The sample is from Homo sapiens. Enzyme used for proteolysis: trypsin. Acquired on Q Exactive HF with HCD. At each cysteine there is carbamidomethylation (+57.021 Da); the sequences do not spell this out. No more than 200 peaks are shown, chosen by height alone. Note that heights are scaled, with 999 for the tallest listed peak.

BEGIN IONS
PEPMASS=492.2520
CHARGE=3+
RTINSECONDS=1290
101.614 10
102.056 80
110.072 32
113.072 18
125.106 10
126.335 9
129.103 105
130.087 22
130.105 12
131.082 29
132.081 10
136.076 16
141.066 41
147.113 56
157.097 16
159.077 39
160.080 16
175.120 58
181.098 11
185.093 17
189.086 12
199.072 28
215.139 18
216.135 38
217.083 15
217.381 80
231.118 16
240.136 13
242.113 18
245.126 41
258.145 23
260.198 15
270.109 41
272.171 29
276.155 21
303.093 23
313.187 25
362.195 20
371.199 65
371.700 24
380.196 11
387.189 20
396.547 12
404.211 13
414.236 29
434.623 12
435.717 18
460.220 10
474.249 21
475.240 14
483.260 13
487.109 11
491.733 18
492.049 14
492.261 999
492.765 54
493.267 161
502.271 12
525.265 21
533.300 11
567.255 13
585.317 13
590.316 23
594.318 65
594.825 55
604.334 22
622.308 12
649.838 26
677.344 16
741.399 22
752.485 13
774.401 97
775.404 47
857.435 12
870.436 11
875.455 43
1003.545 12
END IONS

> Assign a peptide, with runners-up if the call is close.
ASEPSKTPSSVQEK, 99%

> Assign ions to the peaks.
[(129.103, "y1-H2O"), (774.401, "y7"), (102.056, "imm(E)"), (594.318, "y11 2+"), (147.113, "y1"), (594.825, "y11 2+ iso1"), (775.404, "y7 iso1"), (875.455, "y8"), (270.109, "b3-H2O"), (141.066, "b2-H2O"), (159.077, "b2"), (414.236, "internal-PSKT"), (131.082, "a2"), (649.838, "y12-H2O 2+"), (313.187, "internal-PSK"), (590.316, "y5"), (258.145, "y2-H2O"), (130.087, "y1-NH3"), (276.155, "y2"), (387.189, "y3-NH3"), (677.344, "y6"), (585.317, "y11-H2O 2+"), (404.211, "y3"), (857.435, "y8-H2O"), (502.271, "y9 2+"), (130.105, "y1-H2O iso1"), (396.547, "y11 3+"), (1003.545, "y9")]